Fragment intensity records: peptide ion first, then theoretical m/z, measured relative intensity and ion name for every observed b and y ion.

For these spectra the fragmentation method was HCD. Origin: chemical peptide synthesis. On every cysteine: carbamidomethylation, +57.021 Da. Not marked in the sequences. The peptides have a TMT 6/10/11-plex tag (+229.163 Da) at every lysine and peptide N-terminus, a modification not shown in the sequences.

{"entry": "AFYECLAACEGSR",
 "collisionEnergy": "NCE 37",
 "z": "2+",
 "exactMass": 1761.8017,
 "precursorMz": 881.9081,
 "data": [[175.119, 48, "y(1)"], [262.151, 5, "y(2)"], [301.207, 100, "b(1)"], [319.172, 59, "y(3)"], [448.215, 12, "y(4)"], [448.276, 60, "b(2)"], [608.246, 12, "y(5)"], [611.339, 35, "b(3)"], [679.283, 17, "y(6)"], [740.382, 50, "b(4)"], [750.320, 26, "y(7)"], [863.404, 17, "y(8)"], [900.412, 64, "b(5)"], [1013.496, 32, "b(6)"], [1023.435, 38, "y(9)"], [1084.533, 31, "b(7)"], [1152.477, 26, "y(10)"], [1155.571, 18, "b(8)"], [1315.541, 30, "y(11)"], [1444.644, 3, "b(10)"], [1462.609, 28, "y(12)"], [1588.697, 10, "b(12)"]]}

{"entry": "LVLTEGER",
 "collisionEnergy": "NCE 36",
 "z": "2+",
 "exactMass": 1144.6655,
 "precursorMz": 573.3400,
 "data": [[175.119, 100, "y(1)"], [304.162, 3, "y(2)"], [343.254, 72, "b(1)"], [361.183, 83, "y(3)"], [442.323, 68, "b(2)"], [490.226, 7, "y(4)"], [555.407, 58, "b(3)"], [591.273, 15, "y(5)"], [656.454, 42, "b(4)"], [704.357, 41, "y(6)"], [785.497, 46, "b(5)"], [803.426, 66, "y(7)"], [842.518, 33, "b(6)"], [971.561, 38, "b(7)"]]}

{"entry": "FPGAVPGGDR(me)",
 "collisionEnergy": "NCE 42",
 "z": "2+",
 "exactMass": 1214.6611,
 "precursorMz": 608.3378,
 "data": [[189.135, 100, "y(1)"], [304.162, 4, "y(2)"], [361.183, 3, "y(3)"], [377.239, 81, "b(1)"], [418.204, 3, "y(4)"], [420.222, 1, "y(9)++"], [474.291, 2, "b(2)"], [515.257, 45, "y(5)"], [531.313, 12, "b(3)"], [602.350, 46, "b(4)"], [614.326, 6, "y(6)"], [685.363, 5, "y(7)"], [701.418, 17, "b(5)"], [742.384, 12, "y(8)"], [839.437, 72, "y(9)"], [1027.541, 2, "b(9)"]]}

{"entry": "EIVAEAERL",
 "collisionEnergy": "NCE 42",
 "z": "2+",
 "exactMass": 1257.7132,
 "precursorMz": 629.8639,
 "data": [[132.102, 6, "y(1)"], [288.203, 35, "y(2)"], [359.213, 100, "b(1)"], [417.246, 5, "y(3)"], [472.297, 65, "b(2)"], [488.283, 33, "y(4)"], [564.317, 7, "b(8)++"], [571.365, 69, "b(3)"], [617.325, 6, "y(5)"], [642.402, 56, "b(4)"], [688.362, 13, "y(6)"], [771.445, 62, "b(5)"], [787.431, 29, "y(7)"], [842.482, 22, "b(6)"], [900.515, 20, "y(8)"], [971.525, 15, "b(7)"]]}

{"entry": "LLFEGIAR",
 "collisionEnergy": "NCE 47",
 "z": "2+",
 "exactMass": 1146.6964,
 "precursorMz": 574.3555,
 "data": [[175.119, 100, "y(1)"], [246.156, 15, "y(2)"], [343.254, 78, "b(1)"], [359.240, 3, "y(3)"], [416.262, 51, "y(4)"], [456.338, 65, "b(2)"], [545.304, 7, "y(5)"], [603.407, 33, "b(3)"], [692.373, 10, "y(6)"], [732.449, 24, "b(4)"], [789.471, 32, "b(5)"], [805.457, 11, "y(7)"], [902.555, 1, "b(6)"]]}

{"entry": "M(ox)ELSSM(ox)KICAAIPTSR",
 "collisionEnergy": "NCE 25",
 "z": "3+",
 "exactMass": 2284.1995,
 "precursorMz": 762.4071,
 "data": [[175.119, 43, "y(1)"], [262.151, 7, "y(2)"], [363.199, 4, "y(3)"], [377.206, 19, "b(1)"], [460.251, 76, "y(4)"], [506.248, 25, "b(2)"], [573.336, 9, "y(5)"], [619.332, 22, "b(3)"], [644.373, 12, "y(6)"], [649.348, 26, "b(7)++"], [673.395, 20, "y(10)++"], [705.891, 45, "b(8)++"], [715.410, 19, "y(7)"], [746.912, 9, "y(11)++"], [785.906, 17, "b(9)++"], [790.429, 14, "y(12)++"], [833.945, 15, "y(13)++"], [856.943, 32, "b(11)++"], [875.440, 41, "y(8)"], [890.487, 27, "y(14)++"], [913.485, 100, "b(12)++"], [955.008, 28, "y(15)++"], [1056.051, 14, "b(15)++"]]}